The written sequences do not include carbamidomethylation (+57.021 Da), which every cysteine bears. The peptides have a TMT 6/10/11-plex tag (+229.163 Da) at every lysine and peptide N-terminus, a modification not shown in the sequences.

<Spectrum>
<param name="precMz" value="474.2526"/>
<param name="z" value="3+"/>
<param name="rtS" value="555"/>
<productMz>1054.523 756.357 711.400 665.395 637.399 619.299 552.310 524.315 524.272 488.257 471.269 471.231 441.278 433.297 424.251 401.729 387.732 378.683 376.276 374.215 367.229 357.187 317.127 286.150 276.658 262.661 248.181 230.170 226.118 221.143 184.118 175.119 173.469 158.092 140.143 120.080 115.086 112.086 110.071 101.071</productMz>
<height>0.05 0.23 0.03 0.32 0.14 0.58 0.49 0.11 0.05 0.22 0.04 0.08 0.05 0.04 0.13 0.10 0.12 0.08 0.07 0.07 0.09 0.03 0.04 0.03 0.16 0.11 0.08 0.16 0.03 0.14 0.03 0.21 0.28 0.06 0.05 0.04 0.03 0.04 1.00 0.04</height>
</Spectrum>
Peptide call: HGQLHMNAQR [0.99]
Elemental formula: C56[13C]4H98N21[15N]O16S
Calculated mass: 1419.7356 Da
Protein's organism: Chaetomium thermophilum
Order not shown by the fragments: A8-Q9
Ions assigned: 101.071 [Imm-Q], 110.071 [Imm-H], 112.086 [Imm-R-NH3], 158.092 [y1-NH3], 175.119 [y1], 184.118 [b1++], 230.170 [tag ion], 276.658 [b3++], 286.150 [y2-NH3], 317.127 [internal MNA], 357.187 [y3-NH3], 367.229 [b1], 374.215 [y3], 378.683 [y6++], 401.729 [b5++], 424.251 [b2], 471.231 [y4-NH3], 488.257 [y4], 524.272 [b7++], 524.315 [a3], 552.310 [b3], 619.299 [y5], 637.399 [a4], 665.395 [b4], 756.357 [y6], 1054.523 [y9]

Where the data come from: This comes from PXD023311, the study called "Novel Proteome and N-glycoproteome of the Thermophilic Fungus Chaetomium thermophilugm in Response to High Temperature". The specimen is from Thermochaetoides thermophila. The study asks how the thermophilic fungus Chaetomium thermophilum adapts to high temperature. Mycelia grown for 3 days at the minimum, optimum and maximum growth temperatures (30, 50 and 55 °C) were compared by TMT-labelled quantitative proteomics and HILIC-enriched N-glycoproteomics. Sample conditions: strain: CGMCC 3.17990; material: mycelium; medium: CCM medium; time: 3 days growth; temperature: 30, 50 and 55 °C mixed in one TMT set; fraction: 3. Digestion: trypsin. Note that the data were acquired on Q Exactive Plus with HCD fragmentation.